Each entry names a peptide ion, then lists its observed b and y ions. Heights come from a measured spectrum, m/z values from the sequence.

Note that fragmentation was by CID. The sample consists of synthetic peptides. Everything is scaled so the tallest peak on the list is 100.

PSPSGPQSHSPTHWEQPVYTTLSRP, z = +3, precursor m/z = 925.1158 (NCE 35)
272.172 | 1 = y(2)
282.145 | 1 = b(3)
287.171 | 1 = y(5)^2
359.204 | 5 = y(3)
369.177 | 2 = b(4)
419.227 | 3 = y(7)^2
426.198 | 2 = b(5)
438.204 | 2 = b(9)^2
472.288 | 6 = y(4)
517.287 | 4 = y(9)^2
523.251 | 5 = b(6)
530.246 | 2 = b(11)^2
573.336 | 9 = y(5)
581.317 | 10 = y(10)^2
649.300 | 16 = b(13)^2
651.310 | 26 = b(7)
674.383 | 15 = y(6)
738.342 | 6 = b(8)
742.339 | 18 = b(14)^2
806.861 | 22 = b(15)^2
807.407 | 29 = y(13)^2
837.446 | 29 = y(7)
857.931 | 17 = y(14)^2
870.890 | 88 = b(16)^2
875.401 | 16 = b(9)
906.457 | 36 = y(15)^2
919.416 | 1 = b(17)^2
936.515 | 5 = y(8)
949.973 | 11 = y(16)^2
962.433 | 7 = b(10)
968.950 | 6 = b(18)^2
1018.503 | 12 = y(17)^2
1033.568 | 100 = y(9)
1050.482 | 5 = b(19)^2
1059.485 | 2 = b(11)
1062.019 | 5 = y(18)^2
1101.006 | 5 = b(20)^2
1126.048 | 3 = y(19)^2
1151.530 | 6 = b(21)^2
1160.533 | 3 = b(12)
1161.626 | 28 = y(10)
1203.085 | 9 = y(21)^2
1208.072 | 3 = b(22)^2
1251.588 | 5 = b(23)^2
1290.669 | 18 = y(11)
1297.592 | 5 = b(13)
1329.638 | 3 = b(24)^2
1476.748 | 15 = y(12)
1483.671 | 3 = b(14)
1612.714 | 1 = b(15)
1613.807 | 2 = y(13)
1714.855 | 1 = y(14)
1740.772 | 2 = b(16)
1811.907 | 1 = y(15)

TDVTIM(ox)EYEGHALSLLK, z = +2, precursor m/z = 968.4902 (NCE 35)
316.150 | 4 = b(3)
373.281 | 7 = y(3)
417.198 | 11 = b(4)
460.313 | 31 = y(4)
484.282 | 5 = y(9)^2
530.282 | 8 = b(5)
565.814 | 2 = y(10)^2
573.397 | 21 = y(5)
630.335 | 3 = y(11)^2
644.434 | 33 = y(6)
646.777 | 3 = b(11)^2
677.317 | 4 = b(6)
682.295 | 4 = b(12)^2
703.853 | 16 = y(12)^2
738.837 | 4 = b(13)^2
760.395 | 16 = y(13)^2
781.493 | 27 = y(7)
782.353 | 19 = b(14)^2
806.360 | 9 = b(7)
810.919 | 35 = y(14)^2
838.515 | 86 = y(8)
838.895 | 86 = b(15)^2
860.453 | 77 = y(15)^2
895.438 | 6 = b(16)^2
917.966 | 5 = y(16)^2
967.557 | 1 = y(9)
969.423 | 1 = b(8)
1098.466 | 8 = b(9)
1130.620 | 78 = y(10)
1155.487 | 4 = b(10)
1259.663 | 65 = y(11)
1292.546 | 18 = b(11)
1363.583 | 17 = b(12)
1406.698 | 100 = y(12)
1476.667 | 30 = b(13)
1519.782 | 13 = y(13)
1563.700 | 5 = b(14)
1620.830 | 6 = y(14)
1676.784 | 8 = b(15)
1719.899 | 1 = y(15)
1789.868 | 13 = b(16)
1834.926 | 1 = y(16)

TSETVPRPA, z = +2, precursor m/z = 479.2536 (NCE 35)
187.108 | 2 = y(2)
189.087 | 4 = b(2)
220.634 | 1 = y(4)^2
270.169 | 1 = y(5)^2
318.130 | 4 = b(3)
343.209 | 1 = y(3)
385.214 | 6 = y(7)^2
386.203 | 1 = b(7)^2
419.177 | 6 = b(4)
428.730 | 1 = y(8)^2
440.262 | 100 = y(4)
518.246 | 35 = b(5)
539.330 | 10 = y(5)
615.298 | 1 = b(6)
640.378 | 17 = y(6)
769.420 | 12 = y(7)
771.400 | 5 = b(7)
856.452 | 1 = y(8)

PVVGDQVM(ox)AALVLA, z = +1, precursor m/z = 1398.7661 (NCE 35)
468.245 | 1 = b(5)
486.329 | 1 = y(5)
557.366 | 1 = y(6)
596.304 | 3 = b(6)
695.372 | 5 = b(7)
704.401 | 1 = y(7)
803.470 | 1 = y(8)
842.408 | 4 = b(8)
913.445 | 7 = b(9)
931.528 | 1 = y(9)
984.482 | 23 = b(10)
1097.566 | 43 = b(11)
1103.577 | 1 = y(11)
1196.634 | 100 = b(12)
1202.645 | 1 = y(12)
1301.713 | 1 = y(13)
1309.718 | 73 = b(13)

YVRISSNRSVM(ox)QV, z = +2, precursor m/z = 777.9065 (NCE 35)
246.145 | 2 = y(2)
263.139 | 3 = b(2)
393.180 | 6 = y(3)
419.240 | 19 = b(3)
488.770 | 16 = b(8)^2
492.249 | 2 = y(4)
512.248 | 1 = y(9)^2
532.286 | 13 = b(9)^2
532.324 | 13 = b(4)
568.790 | 2 = y(10)^2
579.281 | 3 = y(5)
581.820 | 5 = b(10)^2
619.356 | 9 = b(5)
646.841 | 13 = y(11)^2
655.338 | 12 = b(11)^2
696.375 | 100 = y(12)^2
706.388 | 8 = b(6)
719.367 | 17 = b(12)^2
735.382 | 6 = y(6)
820.431 | 7 = b(7)
849.425 | 4 = y(7)
936.457 | 6 = y(8)
976.532 | 5 = b(8)
1023.489 | 20 = y(9)
1063.564 | 1 = b(9)
1136.573 | 24 = y(10)
1162.633 | 2 = b(10)
1292.674 | 12 = y(11)
1309.668 | 1 = b(11)

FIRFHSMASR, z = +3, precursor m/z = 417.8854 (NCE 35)
167.098 | 1 = y(3)^2
175.119 | 10 = y(1)
209.134 | 1 = b(3)^2
232.618 | 3 = y(4)^2
261.160 | 48 = b(2)
262.151 | 10 = y(2)
276.134 | 9 = y(5)^2
282.668 | 1 = b(4)^2
333.188 | 68 = y(3)
344.663 | 7 = y(6)^2
351.198 | 93 = b(5)^2
394.714 | 85 = b(6)^2
460.234 | 17 = b(7)^2
464.229 | 60 = y(4)
496.248 | 51 = y(8)^2
539.269 | 15 = b(9)^2
551.261 | 100 = y(5)
552.790 | 45 = y(9)^2
564.329 | 5 = b(4)
688.320 | 2 = y(6)
701.388 | 27 = b(5)
788.420 | 2 = b(6)
835.388 | 1 = y(7)
990.498 | 1 = b(8)
991.489 | 1 = y(8)
1077.530 | 1 = b(9)

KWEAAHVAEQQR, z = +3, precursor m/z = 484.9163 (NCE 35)
152.092 | 1 = y(2)^2
158.094 | 1 = b(2)^2
175.119 | 2 = y(1)
216.122 | 1 = y(3)^2
222.616 | 1 = b(3)^2
258.134 | 1 = b(4)^2
280.643 | 1 = y(4)^2
293.653 | 1 = b(5)^2
303.178 | 3 = y(2)
315.182 | 1 = b(2)
316.162 | 3 = y(5)^2
431.236 | 14 = y(3)
444.224 | 2 = b(3)
447.235 | 9 = b(8)^2
469.744 | 1 = y(8)^2
515.261 | 1 = b(4)
560.279 | 40 = y(4)
569.784 | 46 = y(10)^2
586.298 | 16 = b(5)
631.316 | 100 = y(5)
639.815 | 1 = b(11)^2
723.357 | 25 = b(6)
730.384 | 37 = y(6)
822.426 | 1 = b(7)
867.443 | 6 = y(7)
893.463 | 1 = b(8)
938.480 | 2 = y(8)
1009.517 | 2 = y(9)
1022.505 | 1 = b(9)
1138.560 | 1 = y(10)
1150.564 | 1 = b(10)

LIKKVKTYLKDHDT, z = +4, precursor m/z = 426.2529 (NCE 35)
120.066 | 1 = y(1)
178.139 | 1 = b(3)^2
194.816 | 1 = b(5)^3
205.763 | 1 = y(5)^3
227.175 | 7 = b(2)
235.092 | 4 = y(2)
242.186 | 2 = b(4)^2
243.457 | 1 = y(6)^3
244.093 | 1 = y(4)^2
271.197 | 1 = b(7)^3
291.721 | 1 = b(5)^2
297.812 | 1 = y(7)^3
308.140 | 1 = y(5)^2
325.551 | 1 = b(8)^3
331.494 | 1 = y(8)^3
355.270 | 2 = b(3)
355.768 | 8 = b(6)^2
363.246 | 2 = b(9)^3
364.682 | 2 = y(6)^2
372.151 | 2 = y(3)
374.193 | 2 = y(9)^3
406.292 | 16 = b(7)^2
407.215 | 6 = y(10)^3
444.287 | 3 = b(11)^3
446.214 | 2 = y(7)^2
449.914 | 1 = y(11)^3
483.365 | 2 = b(4)
487.178 | 67 = y(4)
489.973 | 48 = b(12)^3
492.612 | 93 = y(12)^3
496.738 | 10 = y(8)^2
528.315 | 100 = b(13)^3
530.307 | 48 = y(13)^3
544.366 | 5 = b(9)^2
560.785 | 2 = y(9)^2
582.434 | 2 = b(5)
608.413 | 1 = b(10)^2
610.320 | 4 = y(10)^2
615.273 | 8 = y(5)
665.926 | 5 = b(11)^2
674.367 | 13 = y(11)^2
710.529 | 1 = b(6)
728.357 | 1 = y(6)
734.456 | 1 = b(12)^2
738.414 | 2 = y(12)^2
811.576 | 1 = b(7)
891.421 | 1 = y(7)
974.640 | 1 = b(8)
992.468 | 1 = y(8)
1087.724 | 1 = b(9)
1120.563 | 1 = y(9)
1219.632 | 1 = y(10)

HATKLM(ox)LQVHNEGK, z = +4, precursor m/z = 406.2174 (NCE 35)
147.113 | 4 = y(1)
155.579 | 1 = b(3)^2
167.092 | 1 = y(3)^2
184.448 | 1 = b(5)^3
195.431 | 1 = y(5)^3
204.134 | 37 = y(2)
209.103 | 25 = b(2)
219.627 | 2 = b(4)^2
224.114 | 1 = y(4)^2
228.454 | 1 = y(6)^3
233.460 | 2 = b(6)^3
271.155 | 1 = b(7)^3
276.169 | 12 = b(5)^2
292.643 | 15 = y(5)^2
308.835 | 3 = y(8)^3
310.151 | 5 = b(3)
333.177 | 5 = y(3)
342.177 | 4 = y(6)^2
349.686 | 3 = b(6)^2
357.847 | 1 = y(9)^3
392.550 | 38 = b(10)^3
406.206 | 1 = y(7)^2
406.228 | 1 = b(7)^2
430.564 | 100 = b(11)^3
447.220 | 56 = y(4)
462.749 | 27 = y(8)^2
470.258 | 11 = b(8)^2
471.922 | 69 = y(12)^3
495.601 | 88 = y(13)^3
519.792 | 39 = b(9)^2
536.266 | 20 = y(9)^2
551.330 | 4 = b(5)
584.279 | 21 = y(5)
588.321 | 18 = b(10)^2
592.808 | 11 = y(10)^2
645.343 | 4 = b(11)^2
656.856 | 7 = y(11)^2
683.347 | 10 = y(6)
698.365 | 2 = b(6)
707.380 | 1 = y(12)^2
738.375 | 1 = b(13)^2
811.406 | 4 = y(7)
811.449 | 4 = b(7)
924.490 | 1 = y(8)
939.508 | 1 = b(8)
1038.576 | 1 = b(9)

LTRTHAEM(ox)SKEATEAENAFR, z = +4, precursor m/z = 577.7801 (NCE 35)
175.119 | 5 = y(1)
186.124 | 1 = b(3)^2
197.116 | 2 = y(3)^2
203.787 | 1 = b(5)^3
215.139 | 2 = b(2)
227.466 | 2 = b(6)^3
254.137 | 3 = y(4)^2
305.177 | 7 = b(5)^2
318.659 | 1 = y(5)^2
319.492 | 2 = b(8)^3
322.187 | 16 = y(2)
340.696 | 16 = b(6)^2
354.177 | 13 = y(6)^2
371.240 | 3 = b(3)
391.201 | 6 = b(10)^3
393.224 | 18 = y(3)
405.217 | 23 = b(7)^2
418.698 | 3 = y(7)^2
434.215 | 7 = b(11)^3
457.894 | 12 = b(12)^3
469.222 | 7 = y(8)^2
472.288 | 12 = b(4)
478.735 | 11 = b(8)^2
491.577 | 18 = b(13)^3
500.565 | 11 = y(13)^3
507.267 | 78 = y(4)
522.251 | 27 = b(9)^2
534.591 | 34 = b(14)^3
543.579 | 18 = y(14)^3
567.258 | 12 = y(15)^3
569.262 | 100 = y(10)^2
586.298 | 8 = b(10)^2
601.284 | 15 = b(16)^3
609.347 | 18 = b(5)
633.310 | 11 = y(11)^2
636.310 | 47 = y(5)
646.627 | 3 = y(17)^3
650.819 | 10 = b(11)^2
662.978 | 12 = b(18)^3
676.826 | 5 = y(12)^2
680.384 | 18 = b(6)
686.338 | 20 = b(12)^2
698.660 | 10 = y(18)^3
707.347 | 54 = y(6)
712.000 | 6 = b(19)^3
736.862 | 20 = b(13)^2
750.343 | 21 = y(13)^2
801.383 | 28 = b(14)^2
809.426 | 8 = b(7)
814.865 | 8 = y(14)^2
836.390 | 28 = y(7)
836.902 | 28 = b(15)^2
850.383 | 4 = y(15)^2
901.423 | 14 = b(16)^2
937.437 | 4 = y(8)
956.462 | 1 = b(8)
958.444 | 3 = b(17)^2
969.437 | 2 = y(17)^2
993.963 | 3 = b(18)^2
1008.474 | 4 = y(9)
1043.494 | 2 = b(9)
1047.487 | 1 = y(18)^2
1067.497 | 1 = b(19)^2
1137.517 | 1 = y(10)
1265.612 | 1 = y(11)
1300.631 | 1 = b(11)
1352.644 | 1 = y(12)
1371.669 | 1 = b(12)

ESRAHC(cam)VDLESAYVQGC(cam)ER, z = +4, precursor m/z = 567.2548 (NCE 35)
175.119 | 1 = y(1)
187.095 | 1 = b(3)^2
194.431 | 1 = b(5)^3
217.082 | 1 = b(2)
232.600 | 1 = y(3)^2
261.110 | 2 = y(4)^2
280.798 | 1 = b(7)^3
291.143 | 1 = b(5)^2
304.162 | 1 = y(2)
319.140 | 1 = b(8)^3
325.140 | 9 = y(5)^2
371.158 | 1 = b(6)^2
373.183 | 1 = b(3)
374.674 | 8 = y(6)^2
420.693 | 1 = b(7)^2
428.859 | 1 = b(11)^3
444.220 | 1 = b(4)
456.206 | 6 = y(7)^2
464.192 | 4 = y(3)
478.206 | 1 = b(8)^2
521.214 | 37 = y(4)
535.240 | 2 = y(9)^2
581.279 | 1 = b(5)
599.269 | 2 = b(10)^2
599.761 | 2 = y(10)^2
601.609 | 3 = b(16)^3
608.266 | 1 = y(15)^3
631.945 | 3 = y(16)^3
642.786 | 2 = b(11)^2
649.272 | 33 = y(5)
656.304 | 1 = y(11)^2
678.304 | 37 = b(12)^2
683.979 | 1 = y(17)^3
712.990 | 1 = y(18)^3
741.310 | 1 = b(6)
748.341 | 7 = y(6)
759.836 | 100 = b(13)^2
763.351 | 1 = y(13)^2
809.370 | 19 = b(14)^2
840.378 | 1 = b(7)
843.367 | 1 = y(14)^2
873.399 | 3 = b(15)^2
901.910 | 1 = b(16)^2
911.404 | 1 = y(7)
947.415 | 1 = y(16)^2
955.405 | 1 = b(8)
982.441 | 1 = y(8)
1046.447 | 1 = b(18)^2
1068.489 | 1 = b(9)
1069.473 | 1 = y(9)
1197.532 | 1 = b(10)
1198.516 | 1 = y(10)

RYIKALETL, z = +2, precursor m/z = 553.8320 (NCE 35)
233.150 | 35 = y(2)
281.179 | 1 = b(4)^2
316.698 | 2 = b(5)^2
320.172 | 7 = b(2)
337.708 | 3 = y(6)^2
362.192 | 4 = y(3)
373.240 | 10 = b(6)^2
394.250 | 1 = y(7)^2
433.256 | 59 = b(3)
437.761 | 46 = b(7)^2
475.276 | 2 = y(4)
475.781 | 2 = y(8)^2
488.285 | 100 = b(8)^2
546.313 | 4 = y(5)
561.351 | 35 = b(4)
632.388 | 39 = b(5)
674.408 | 11 = y(6)
745.472 | 66 = b(6)
787.492 | 2 = y(7)
874.515 | 72 = b(7)
950.556 | 8 = y(8)
975.562 | 2 = b(8)

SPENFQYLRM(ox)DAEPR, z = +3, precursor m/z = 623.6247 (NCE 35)
175.119 | 1 = y(1)
185.092 | 5 = b(2)
272.172 | 74 = y(2)
294.143 | 1 = y(5)^2
314.135 | 10 = b(3)
401.214 | 3 = y(3)
428.178 | 8 = b(4)
445.711 | 21 = y(7)^2
472.251 | 26 = y(4)
502.253 | 31 = y(8)^2
568.280 | 8 = b(9)^2
575.246 | 12 = b(5)
583.785 | 51 = y(9)^2
587.278 | 8 = y(5)
641.798 | 4 = b(10)^2
647.814 | 48 = y(10)^2
699.311 | 14 = b(11)^2
703.305 | 5 = b(6)
721.348 | 62 = y(11)^2
734.314 | 17 = y(6)
734.830 | 17 = b(12)^2
778.370 | 100 = y(12)^2
799.351 | 65 = b(13)^2
842.891 | 94 = y(13)^2
866.368 | 3 = b(7)
891.417 | 7 = y(14)^2
979.452 | 4 = b(8)
1003.499 | 1 = y(8)
1135.553 | 2 = b(9)
1166.562 | 1 = y(9)
1397.615 | 1 = b(11)
1441.689 | 1 = y(11)
1468.653 | 1 = b(12)